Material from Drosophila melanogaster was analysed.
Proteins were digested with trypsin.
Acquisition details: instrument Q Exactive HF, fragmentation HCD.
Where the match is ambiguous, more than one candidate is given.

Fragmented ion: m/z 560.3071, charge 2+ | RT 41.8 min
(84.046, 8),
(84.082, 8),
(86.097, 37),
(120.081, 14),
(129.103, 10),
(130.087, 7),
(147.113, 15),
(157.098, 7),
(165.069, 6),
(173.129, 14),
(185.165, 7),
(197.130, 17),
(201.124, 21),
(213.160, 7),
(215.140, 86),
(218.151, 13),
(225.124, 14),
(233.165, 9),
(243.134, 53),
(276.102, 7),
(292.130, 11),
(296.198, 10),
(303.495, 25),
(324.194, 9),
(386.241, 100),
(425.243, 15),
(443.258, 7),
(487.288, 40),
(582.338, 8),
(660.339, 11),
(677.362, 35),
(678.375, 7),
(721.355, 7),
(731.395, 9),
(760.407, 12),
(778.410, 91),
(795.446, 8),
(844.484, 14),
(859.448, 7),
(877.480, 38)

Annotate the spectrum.
147.113 y1 +K, 218.151 y2 +A, 386.241 y4 +PA, 487.288 y5 +T, 677.362 y6 +W[Trp->Kynurenin], 778.410 y7 +T, 877.480 y8 +V, 243.134 b2 +EL, 129.103 y1-H2O, 130.087 y1-NH3, 201.124 y2-NH3, 660.339 y6-NH3, 760.407 y7-H2O, 225.124 b2-H2O, 324.194 b3-H2O, 425.243 b4-H2O, 215.140 a2, 185.165 int(LV-CO), 213.160 int(LV), 292.130 int(TW[Trp->Kynurenin]), 84.046 imm(E-H2O), 84.082 imm(K-NH3), 86.097 imm(L/I)

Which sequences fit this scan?
ELVTW[Trp->Kynurenin]TPAAK (very likely)